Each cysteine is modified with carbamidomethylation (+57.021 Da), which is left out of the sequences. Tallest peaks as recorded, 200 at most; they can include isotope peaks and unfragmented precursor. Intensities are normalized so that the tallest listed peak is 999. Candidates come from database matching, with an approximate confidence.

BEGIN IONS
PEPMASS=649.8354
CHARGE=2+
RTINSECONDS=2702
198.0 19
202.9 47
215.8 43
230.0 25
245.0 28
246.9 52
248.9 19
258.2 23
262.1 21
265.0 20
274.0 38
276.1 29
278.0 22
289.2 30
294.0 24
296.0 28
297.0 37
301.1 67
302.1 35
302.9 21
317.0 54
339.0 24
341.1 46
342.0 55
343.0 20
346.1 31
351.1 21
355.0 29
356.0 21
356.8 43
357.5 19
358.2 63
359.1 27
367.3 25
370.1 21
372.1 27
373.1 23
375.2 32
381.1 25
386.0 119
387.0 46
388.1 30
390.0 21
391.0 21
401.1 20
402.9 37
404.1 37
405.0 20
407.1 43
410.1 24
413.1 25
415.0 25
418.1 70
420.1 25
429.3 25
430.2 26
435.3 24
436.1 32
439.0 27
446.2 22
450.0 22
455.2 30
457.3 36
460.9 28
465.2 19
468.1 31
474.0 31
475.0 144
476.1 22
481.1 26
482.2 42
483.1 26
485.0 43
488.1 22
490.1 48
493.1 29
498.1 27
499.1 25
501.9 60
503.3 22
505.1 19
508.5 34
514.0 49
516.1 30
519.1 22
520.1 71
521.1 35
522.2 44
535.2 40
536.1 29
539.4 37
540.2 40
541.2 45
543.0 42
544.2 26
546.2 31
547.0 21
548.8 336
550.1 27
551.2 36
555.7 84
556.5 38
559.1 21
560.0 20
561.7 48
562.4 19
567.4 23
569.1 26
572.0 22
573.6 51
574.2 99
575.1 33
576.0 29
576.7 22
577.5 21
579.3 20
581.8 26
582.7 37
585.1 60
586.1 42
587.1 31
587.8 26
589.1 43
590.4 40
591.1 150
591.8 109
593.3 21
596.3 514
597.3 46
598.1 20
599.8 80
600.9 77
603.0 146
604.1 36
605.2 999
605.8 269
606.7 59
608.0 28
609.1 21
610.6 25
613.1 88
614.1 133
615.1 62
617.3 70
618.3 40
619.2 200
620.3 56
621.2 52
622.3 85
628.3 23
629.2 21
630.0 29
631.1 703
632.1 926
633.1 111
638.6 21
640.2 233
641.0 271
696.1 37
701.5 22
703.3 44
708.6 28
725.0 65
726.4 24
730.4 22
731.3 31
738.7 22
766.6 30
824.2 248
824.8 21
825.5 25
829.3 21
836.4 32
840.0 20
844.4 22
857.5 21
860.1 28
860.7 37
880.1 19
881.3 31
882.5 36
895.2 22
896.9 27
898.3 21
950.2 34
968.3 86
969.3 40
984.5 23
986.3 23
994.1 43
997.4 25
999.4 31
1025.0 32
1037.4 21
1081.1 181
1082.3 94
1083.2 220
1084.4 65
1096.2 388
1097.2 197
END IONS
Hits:
1. KSPPADEVGSGAIA	high, 99%
Modifications: none
Elemental formula: C55H91N15O21
Calculated monoisotopic mass: 1297.6514 Da
Intensity explained: 28%
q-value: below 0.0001
Source protein: DNA topoisomerase 3 (topB, P14294)
Position in protein: 640-653
Peaks accounted for: [(202.9, "y(2)"), (274.0, "y(3)"), (296.0, "b(3)-17"), (410.1, "b(4)"), (418.1, "y(5)"), (475.0, "y(6)"), (476.1, "y(6) 13C"), (481.1, "b(5)"), (548.8, "b(12)^2"), (574.2, "y(7)"), (575.1, "y(7) 13C"), (596.3, "b(6) or b(13)-18^2"), (605.2, "b(13)^2"), (824.2, "b(8)"), (968.3, "b(10)"), (969.3, "b(10) 13C"), (1083.2, "y(12)"), (1084.4, "y(12) 13C"), (1096.2, "b(12)"), (1097.2, "b(12) 13C")]

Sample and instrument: Source organism: Escherichia coli. The study compares the proteome of Escherichia coli in exponential growth in LB with cells that were suddenly shifted to carbon-free M9 salts for 4 hours. Each condition has two biological replicates, analysed label-free. Conditions of this sample: material: cells. Cleavage enzyme: trypsin. Run on LTQ Orbitrap Elite, fragmented with CID. Expect fragment mass errors of up to 0.5 m/z.